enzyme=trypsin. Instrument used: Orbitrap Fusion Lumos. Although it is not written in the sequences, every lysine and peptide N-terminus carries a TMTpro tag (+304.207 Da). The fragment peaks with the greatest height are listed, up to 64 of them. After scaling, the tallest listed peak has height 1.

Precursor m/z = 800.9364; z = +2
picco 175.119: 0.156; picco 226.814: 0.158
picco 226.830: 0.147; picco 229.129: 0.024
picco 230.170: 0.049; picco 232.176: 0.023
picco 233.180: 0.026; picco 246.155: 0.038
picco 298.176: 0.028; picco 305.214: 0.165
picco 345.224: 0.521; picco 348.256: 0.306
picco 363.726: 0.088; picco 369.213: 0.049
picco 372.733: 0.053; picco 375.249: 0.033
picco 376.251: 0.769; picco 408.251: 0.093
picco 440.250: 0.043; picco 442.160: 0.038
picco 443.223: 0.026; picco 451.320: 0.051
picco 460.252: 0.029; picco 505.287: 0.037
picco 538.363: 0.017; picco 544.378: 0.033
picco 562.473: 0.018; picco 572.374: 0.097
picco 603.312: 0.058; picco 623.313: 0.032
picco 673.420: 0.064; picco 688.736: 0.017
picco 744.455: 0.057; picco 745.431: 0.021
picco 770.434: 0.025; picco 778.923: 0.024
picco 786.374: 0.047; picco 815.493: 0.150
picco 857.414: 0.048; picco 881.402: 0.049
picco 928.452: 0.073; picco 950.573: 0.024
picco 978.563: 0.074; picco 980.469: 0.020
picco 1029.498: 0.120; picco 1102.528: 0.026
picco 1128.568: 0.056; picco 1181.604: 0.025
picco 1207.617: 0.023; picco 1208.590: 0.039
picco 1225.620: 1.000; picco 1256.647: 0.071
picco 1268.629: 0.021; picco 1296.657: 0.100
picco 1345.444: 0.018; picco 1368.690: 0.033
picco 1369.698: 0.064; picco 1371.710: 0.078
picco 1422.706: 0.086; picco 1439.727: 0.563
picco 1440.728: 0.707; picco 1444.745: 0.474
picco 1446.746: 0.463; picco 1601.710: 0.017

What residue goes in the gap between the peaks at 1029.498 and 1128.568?
Gap: 99.070 | Match: valine (V) | Residue mass: 99.068

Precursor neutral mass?
With 1.00728 as the proton mass, (m/z − 1.00728) × 2 = 1599.858 Da.

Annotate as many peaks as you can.
175.12 y1; 229.13 y2-NH3; 246.16 y2; 298.18 int. PVT; 305.21 whole tag; 345.22 y3; 348.26 a1; 369.21 int. PVTA; 376.25 b1; 440.25 int. PVTAA; 442.16 int. YYD; 443.22 y4-NH3; 460.25 y4; 544.38 a3; 572.37 b3; 603.31 int. PVTAAY; 623.31 y5; 673.42 b4; 744.46 b5; 786.37 y6; 815.49 b6; 857.41 y7; 928.45 y8; 978.56 b7; 1029.50 y9; 1128.57 y10; 1207.62 y11-H2O; 1208.59 y11-NH3; 1225.62 y11; 1256.65 b9

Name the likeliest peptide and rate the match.
APVTAAYYDVAR 0.99

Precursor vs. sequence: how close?
Using the theoretical m/z of 800.9364, one obtains an error of +0.1 ppm.

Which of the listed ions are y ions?
y1, y2, y3, y4, y5, y6, y7, y8, y9, y10 and y11.

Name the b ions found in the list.
b1, b3, b4, b5, b6, b7 and b9.

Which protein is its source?
Flp pilus assembly protein TadA (TadA, Q6MRH3), residues 231 to 242.